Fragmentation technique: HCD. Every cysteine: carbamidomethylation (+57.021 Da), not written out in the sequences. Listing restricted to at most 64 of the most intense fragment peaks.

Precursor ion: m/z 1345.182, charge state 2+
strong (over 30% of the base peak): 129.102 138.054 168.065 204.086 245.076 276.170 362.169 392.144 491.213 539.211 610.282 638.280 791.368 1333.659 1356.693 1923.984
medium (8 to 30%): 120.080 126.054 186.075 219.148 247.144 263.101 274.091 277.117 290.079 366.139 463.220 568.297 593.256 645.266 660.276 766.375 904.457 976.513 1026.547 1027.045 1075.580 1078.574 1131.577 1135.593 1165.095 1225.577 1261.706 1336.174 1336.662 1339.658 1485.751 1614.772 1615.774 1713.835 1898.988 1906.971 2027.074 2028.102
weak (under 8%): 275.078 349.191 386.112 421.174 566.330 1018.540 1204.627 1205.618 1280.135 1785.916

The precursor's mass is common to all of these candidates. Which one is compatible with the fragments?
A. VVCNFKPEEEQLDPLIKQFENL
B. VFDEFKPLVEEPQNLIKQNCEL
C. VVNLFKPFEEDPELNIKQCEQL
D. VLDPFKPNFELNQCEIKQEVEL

Best fit: B
The b and y ions that match come to 0 for A, 22 for B, 1 for C and 0 for D.

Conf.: 99%
Fragment assignments:
y3 +CEL: 421.174
y6 +KQN: 791.368
y7 +I: 904.457
y9 +NL: 1131.577
y11 +PQ: 1356.693
y12 +E: 1485.751
y13 +E: 1614.772
y14 +V: 1713.835
y16 +PL: 1923.984
y17(2+) +K: 1026.547
b2 +VF: 247.144
b3 +D: 362.169
b4 +E: 491.213
b5 +F: 638.280
b6 +K: 766.375
b8 +PL: 976.513
b9 +V: 1075.580
b10 +E: 1204.627
b11 +E: 1333.659
b15: 1785.916
b16 +I: 1898.988
b17 +K: 2027.074
y5-18: 645.266
y11-17: 1339.658
y16-17: 1906.971
a2: 219.148
a4: 463.220
a5: 610.282
precursor-18(2+): 1336.174
precursor-17(2+): 1336.662
internal DE: 245.076
internal FD: 263.101
internal NC: 275.078
internal FK: 276.170
internal EF: 277.117
internal CE: 290.079
internal FDE: 392.144
internal FDEF: 539.211
internal PQNLI: 566.330
internal PLVEE: 568.297
Imm-F: 120.080
y17(2+) isotope: 1027.045
y13 isotope: 1615.774